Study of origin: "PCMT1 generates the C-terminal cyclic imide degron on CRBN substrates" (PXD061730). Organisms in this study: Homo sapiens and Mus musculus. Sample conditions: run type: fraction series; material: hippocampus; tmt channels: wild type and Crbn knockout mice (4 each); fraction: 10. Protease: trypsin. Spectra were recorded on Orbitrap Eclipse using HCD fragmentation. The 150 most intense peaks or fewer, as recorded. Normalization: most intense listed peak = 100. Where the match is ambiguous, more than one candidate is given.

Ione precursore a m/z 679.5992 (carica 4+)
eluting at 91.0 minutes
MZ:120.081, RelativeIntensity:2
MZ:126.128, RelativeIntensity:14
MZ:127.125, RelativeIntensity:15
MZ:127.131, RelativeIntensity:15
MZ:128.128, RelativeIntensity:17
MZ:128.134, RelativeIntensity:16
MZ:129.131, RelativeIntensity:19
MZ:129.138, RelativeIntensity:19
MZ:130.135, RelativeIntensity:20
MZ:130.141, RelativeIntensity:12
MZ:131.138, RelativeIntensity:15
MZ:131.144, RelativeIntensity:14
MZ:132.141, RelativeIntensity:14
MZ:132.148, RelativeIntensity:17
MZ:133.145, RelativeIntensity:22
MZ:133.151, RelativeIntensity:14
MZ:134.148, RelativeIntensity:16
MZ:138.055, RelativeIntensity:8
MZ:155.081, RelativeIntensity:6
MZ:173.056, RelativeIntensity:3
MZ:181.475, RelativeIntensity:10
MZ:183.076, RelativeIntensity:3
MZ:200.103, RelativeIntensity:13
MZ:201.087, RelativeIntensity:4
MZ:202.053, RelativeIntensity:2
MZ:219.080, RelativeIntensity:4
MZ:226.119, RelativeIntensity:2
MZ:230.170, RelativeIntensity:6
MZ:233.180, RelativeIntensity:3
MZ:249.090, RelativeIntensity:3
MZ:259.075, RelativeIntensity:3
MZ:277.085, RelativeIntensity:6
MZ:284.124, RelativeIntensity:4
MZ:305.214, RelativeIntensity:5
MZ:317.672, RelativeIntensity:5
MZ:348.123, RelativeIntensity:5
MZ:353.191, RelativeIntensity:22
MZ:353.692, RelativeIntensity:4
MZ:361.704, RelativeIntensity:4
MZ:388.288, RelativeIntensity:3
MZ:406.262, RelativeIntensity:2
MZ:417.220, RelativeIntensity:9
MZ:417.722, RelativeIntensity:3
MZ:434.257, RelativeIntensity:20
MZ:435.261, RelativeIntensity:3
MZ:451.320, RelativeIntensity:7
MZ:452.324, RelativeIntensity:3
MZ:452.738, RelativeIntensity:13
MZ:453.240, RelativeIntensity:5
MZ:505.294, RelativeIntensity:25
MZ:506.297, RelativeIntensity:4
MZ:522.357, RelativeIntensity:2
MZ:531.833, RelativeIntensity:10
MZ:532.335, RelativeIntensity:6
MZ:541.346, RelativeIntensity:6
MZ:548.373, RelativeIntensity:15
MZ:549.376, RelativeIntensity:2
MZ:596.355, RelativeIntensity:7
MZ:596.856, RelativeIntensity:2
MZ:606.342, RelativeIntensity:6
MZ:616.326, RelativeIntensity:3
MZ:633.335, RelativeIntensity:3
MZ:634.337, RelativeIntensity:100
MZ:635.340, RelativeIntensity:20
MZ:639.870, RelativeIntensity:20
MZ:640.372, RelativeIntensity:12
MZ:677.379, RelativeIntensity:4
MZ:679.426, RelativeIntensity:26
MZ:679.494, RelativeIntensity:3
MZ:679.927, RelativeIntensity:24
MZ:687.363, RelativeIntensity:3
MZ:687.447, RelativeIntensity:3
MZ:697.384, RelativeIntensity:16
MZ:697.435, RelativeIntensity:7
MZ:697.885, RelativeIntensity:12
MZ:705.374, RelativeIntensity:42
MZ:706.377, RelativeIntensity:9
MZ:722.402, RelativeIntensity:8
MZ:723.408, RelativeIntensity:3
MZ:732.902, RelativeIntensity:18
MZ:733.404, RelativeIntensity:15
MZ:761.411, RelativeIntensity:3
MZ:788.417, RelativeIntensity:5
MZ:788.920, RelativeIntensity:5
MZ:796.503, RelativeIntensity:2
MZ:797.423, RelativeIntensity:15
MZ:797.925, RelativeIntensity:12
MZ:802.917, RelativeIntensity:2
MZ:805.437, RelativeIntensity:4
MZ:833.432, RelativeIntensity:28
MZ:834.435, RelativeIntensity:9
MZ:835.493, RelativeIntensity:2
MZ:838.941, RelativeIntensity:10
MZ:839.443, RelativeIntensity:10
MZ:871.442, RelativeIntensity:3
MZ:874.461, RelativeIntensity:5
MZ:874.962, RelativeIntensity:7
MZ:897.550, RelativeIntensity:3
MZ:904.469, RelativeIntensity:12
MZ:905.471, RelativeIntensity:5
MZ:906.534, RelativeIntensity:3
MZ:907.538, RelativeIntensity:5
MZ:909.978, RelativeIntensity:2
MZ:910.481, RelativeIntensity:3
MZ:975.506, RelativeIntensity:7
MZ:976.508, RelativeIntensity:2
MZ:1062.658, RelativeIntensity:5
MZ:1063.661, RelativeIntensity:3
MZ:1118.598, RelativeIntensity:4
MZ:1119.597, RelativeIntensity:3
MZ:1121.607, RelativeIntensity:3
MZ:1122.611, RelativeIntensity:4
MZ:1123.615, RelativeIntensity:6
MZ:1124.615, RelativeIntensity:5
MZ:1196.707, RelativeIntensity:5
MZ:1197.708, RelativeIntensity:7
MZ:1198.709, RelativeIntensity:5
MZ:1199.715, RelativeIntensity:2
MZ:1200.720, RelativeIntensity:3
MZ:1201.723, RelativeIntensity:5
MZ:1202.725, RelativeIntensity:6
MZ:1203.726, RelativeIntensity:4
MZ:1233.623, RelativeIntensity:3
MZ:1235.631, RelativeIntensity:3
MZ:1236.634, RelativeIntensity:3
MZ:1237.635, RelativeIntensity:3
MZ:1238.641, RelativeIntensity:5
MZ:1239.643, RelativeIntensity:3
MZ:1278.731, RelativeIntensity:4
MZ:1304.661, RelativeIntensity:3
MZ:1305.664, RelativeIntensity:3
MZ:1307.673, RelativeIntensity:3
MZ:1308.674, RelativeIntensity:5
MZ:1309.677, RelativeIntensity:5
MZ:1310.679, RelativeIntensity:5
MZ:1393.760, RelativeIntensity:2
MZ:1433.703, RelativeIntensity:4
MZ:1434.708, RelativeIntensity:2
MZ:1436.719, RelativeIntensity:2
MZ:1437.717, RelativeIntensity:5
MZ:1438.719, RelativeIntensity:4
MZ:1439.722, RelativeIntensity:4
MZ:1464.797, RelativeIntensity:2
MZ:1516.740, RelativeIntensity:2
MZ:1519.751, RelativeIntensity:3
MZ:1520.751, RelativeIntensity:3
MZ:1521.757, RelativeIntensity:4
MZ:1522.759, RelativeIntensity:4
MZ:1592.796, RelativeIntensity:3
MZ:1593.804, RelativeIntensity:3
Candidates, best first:
1. [TMTpro]-EAEAQAAM[Oxidation]EAN[Deamidated]SEGSLTRPK[TMTpro], 0.99
Modifications: a TMTpro tag on the N-terminus, oxidation on M8, deamidation on N11 and a TMTpro tag on K20
Calculated monoisotopic mass: 2714.3678 Da
Cleavages seen: 15 of 19
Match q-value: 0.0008
Annotation: reporter (126.13), reporter (127.13), reporter (127.13), reporter (128.13), reporter (128.13), reporter (129.13), reporter (129.14), reporter (130.14), reporter (130.14), reporter (131.14), reporter (131.14), reporter (132.14), reporter (132.15), reporter (133.15), reporter (133.15), reporter (134.15), int. AE-H2O (183.08), int. AQ (200.10), int. AE (201.09), int. AM[Oxidation] (219.08), int. M[Oxidation]E-CO (249.09), int. M[Oxidation]E-H2O (259.08), int. M[Oxidation]E (277.09), whole tag (305.21), int. AM[Oxidation]E (348.12), a_1+ (406.26), b_1+ (434.26), b_1+ isotope (435.26), y_1+ (451.32), y_1+ isotope (452.32), b_2+ (505.29), b_2+ isotope (506.30), y_7++ (531.83), y_7++ isotope (532.34), y_2+ (548.37), y_2+ isotope (549.38), y_8++ (596.36), y_8++ isotope (596.86), a_3+ (606.34), b_3-H2O+ (616.33), b_3+ (634.34), b_3+ isotope (635.34), y_9++ (639.87), y_9++ isotope (640.37), a_4+ (677.38), b_4-H2O+ (687.36), y_3-NH3+ (687.45), y_10++ (697.38), y_10++ isotope (697.89), b_4+ (705.37), b_4+ isotope (706.38), y_11++ (732.90), y_11++ isotope (733.40), y_12-H2O++ (788.42), y_12-H2O++ isotope (788.92), y_12++ (797.42), y_12++ isotope (797.93), a_5+ (805.44), b_5+ (833.43), b_5+ isotope (834.44), b_6+ (904.47), b_6+ isotope (905.47), b_7+ (975.51), b_7+ isotope (976.51), y_7+ (1062.66), y_7+ isotope (1063.66), y_9+ (1278.73), y_10+ (1393.76), y_11+ (1464.80)